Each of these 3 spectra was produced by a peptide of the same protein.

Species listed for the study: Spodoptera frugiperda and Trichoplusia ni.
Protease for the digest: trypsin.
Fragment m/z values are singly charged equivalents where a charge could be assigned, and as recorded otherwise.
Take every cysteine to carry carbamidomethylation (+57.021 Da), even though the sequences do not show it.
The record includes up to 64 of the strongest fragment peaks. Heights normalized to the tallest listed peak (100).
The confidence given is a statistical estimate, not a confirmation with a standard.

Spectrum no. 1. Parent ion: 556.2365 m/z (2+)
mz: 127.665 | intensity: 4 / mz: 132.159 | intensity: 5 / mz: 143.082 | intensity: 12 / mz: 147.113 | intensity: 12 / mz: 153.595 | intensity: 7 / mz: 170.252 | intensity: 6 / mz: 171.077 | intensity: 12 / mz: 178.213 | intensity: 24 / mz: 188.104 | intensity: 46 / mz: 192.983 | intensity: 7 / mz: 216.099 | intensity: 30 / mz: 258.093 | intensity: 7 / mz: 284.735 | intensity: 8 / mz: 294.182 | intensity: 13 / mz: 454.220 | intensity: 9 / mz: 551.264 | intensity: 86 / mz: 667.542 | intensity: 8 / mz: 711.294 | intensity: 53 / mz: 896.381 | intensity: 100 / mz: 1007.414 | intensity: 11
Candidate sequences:
1. NTGQCPCFK [secure]
Explained peaks:
mz: 127.665 | intensity: 4 | ann: ? / mz: 132.159 | intensity: 5 | ann: ? / mz: 143.082 | intensity: 12 | ann: ? / mz: 147.113 | intensity: 12 | ann: y1 / mz: 153.595 | intensity: 7 | ann: ? / mz: 170.252 | intensity: 6 | ann: ? / mz: 171.077 | intensity: 12 | ann: ? / mz: 178.213 | intensity: 24 | ann: ? / mz: 188.104 | intensity: 46 | ann: a2 / mz: 192.983 | intensity: 7 | ann: ? / mz: 216.099 | intensity: 30 | ann: b2 / mz: 258.093 | intensity: 7 | ann: int CP / mz: 284.735 | intensity: 8 | ann: ? / mz: 294.182 | intensity: 13 | ann: y2 / mz: 454.220 | intensity: 9 | ann: y3 / mz: 551.264 | intensity: 86 | ann: y4 / mz: 667.542 | intensity: 8 | ann: ? / mz: 711.294 | intensity: 53 | ann: y5 / mz: 896.381 | intensity: 100 | ann: y7 / mz: 1007.414 | intensity: 11 | ann: ?

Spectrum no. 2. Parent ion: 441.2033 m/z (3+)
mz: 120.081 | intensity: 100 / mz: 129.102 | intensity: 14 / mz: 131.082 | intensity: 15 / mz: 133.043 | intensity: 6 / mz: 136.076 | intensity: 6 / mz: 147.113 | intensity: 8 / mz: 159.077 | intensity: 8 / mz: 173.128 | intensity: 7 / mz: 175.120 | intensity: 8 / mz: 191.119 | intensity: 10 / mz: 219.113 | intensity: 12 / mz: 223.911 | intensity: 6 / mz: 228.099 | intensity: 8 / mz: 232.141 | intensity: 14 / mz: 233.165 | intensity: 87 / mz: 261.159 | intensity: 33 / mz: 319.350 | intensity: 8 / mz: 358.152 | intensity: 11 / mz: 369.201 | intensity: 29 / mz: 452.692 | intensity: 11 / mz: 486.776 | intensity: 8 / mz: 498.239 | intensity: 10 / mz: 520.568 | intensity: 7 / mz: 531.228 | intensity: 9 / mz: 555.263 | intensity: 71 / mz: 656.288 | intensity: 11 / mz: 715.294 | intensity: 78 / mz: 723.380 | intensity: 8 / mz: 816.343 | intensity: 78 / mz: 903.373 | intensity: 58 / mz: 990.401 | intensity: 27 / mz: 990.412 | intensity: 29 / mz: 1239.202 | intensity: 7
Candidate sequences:
1. LFASSTCGEHGR [secure]
Explained peaks:
mz: 120.081 | intensity: 100 | ann: imm. F / mz: 129.102 | intensity: 14 | ann: ? / mz: 131.082 | intensity: 15 | ann: int AS-28 / mz: 133.043 | intensity: 6 | ann: imm. C(cam) / mz: 136.076 | intensity: 6 | ann: ? / mz: 147.113 | intensity: 8 | ann: ? / mz: 159.077 | intensity: 8 | ann: int AS / mz: 173.128 | intensity: 7 | ann: ? / mz: 175.120 | intensity: 8 | ann: y1 / mz: 191.119 | intensity: 10 | ann: int FA-28 / mz: 219.113 | intensity: 12 | ann: int FA / mz: 223.911 | intensity: 6 | ann: ? / mz: 228.099 | intensity: 8 | ann: ? / mz: 232.141 | intensity: 14 | ann: y2 / mz: 233.165 | intensity: 87 | ann: a2 / mz: 261.159 | intensity: 33 | ann: b2 / mz: 319.350 | intensity: 8 | ann: ? / mz: 358.152 | intensity: 11 | ann: y6(2+) / mz: 369.201 | intensity: 29 | ann: y3 / mz: 452.692 | intensity: 11 | ann: ? / mz: 486.776 | intensity: 8 | ann: ? / mz: 498.239 | intensity: 10 | ann: y4 / mz: 520.568 | intensity: 7 | ann: ? / mz: 531.228 | intensity: 9 | ann: y10(2+) / mz: 555.263 | intensity: 71 | ann: y5 / mz: 656.288 | intensity: 11 | ann: ? / mz: 715.294 | intensity: 78 | ann: y6 / mz: 723.380 | intensity: 8 | ann: ? / mz: 816.343 | intensity: 78 | ann: y7 / mz: 903.373 | intensity: 58 | ann: y8 / mz: 990.401 | intensity: 27 | ann: y9 / mz: 990.412 | intensity: 29 | ann: ? / mz: 1239.202 | intensity: 7 | ann: ?

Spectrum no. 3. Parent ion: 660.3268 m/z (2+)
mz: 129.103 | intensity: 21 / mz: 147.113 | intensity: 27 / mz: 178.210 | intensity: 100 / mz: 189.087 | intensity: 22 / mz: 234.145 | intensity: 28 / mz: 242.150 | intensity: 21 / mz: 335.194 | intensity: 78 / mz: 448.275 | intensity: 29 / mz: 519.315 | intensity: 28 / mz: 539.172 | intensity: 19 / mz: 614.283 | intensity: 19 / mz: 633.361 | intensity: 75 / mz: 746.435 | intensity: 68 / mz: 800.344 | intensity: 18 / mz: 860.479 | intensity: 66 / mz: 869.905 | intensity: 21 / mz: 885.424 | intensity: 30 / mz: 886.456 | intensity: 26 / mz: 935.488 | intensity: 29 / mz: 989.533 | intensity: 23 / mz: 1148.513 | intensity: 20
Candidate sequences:
1. ESNENLNALTSK [secure]
Explained peaks:
mz: 129.103 | intensity: 21 | ann: y1-18 / mz: 147.113 | intensity: 27 | ann: y1 / mz: 178.210 | intensity: 100 | ann: ? / mz: 189.087 | intensity: 22 | ann: a2 / mz: 234.145 | intensity: 28 | ann: y2 / mz: 242.150 | intensity: 21 | ann: ? / mz: 335.194 | intensity: 78 | ann: y3 / mz: 448.275 | intensity: 29 | ann: y4 / mz: 519.315 | intensity: 28 | ann: y5 / mz: 539.172 | intensity: 19 | ann: ? / mz: 614.283 | intensity: 19 | ann: ? / mz: 633.361 | intensity: 75 | ann: y6 / mz: 746.435 | intensity: 68 | ann: y7 / mz: 800.344 | intensity: 18 | ann: ? / mz: 860.479 | intensity: 66 | ann: y8 / mz: 869.905 | intensity: 21 | ann: ? / mz: 885.424 | intensity: 30 | ann: ? / mz: 886.456 | intensity: 26 | ann: ? / mz: 935.488 | intensity: 29 | ann: ? / mz: 989.533 | intensity: 23 | ann: y9 / mz: 1148.513 | intensity: 20 | ann: ?

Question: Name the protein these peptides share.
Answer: Laminin subunit beta-2 (LOC113508286, A0A7E5X3R8, Trichoplusia ni).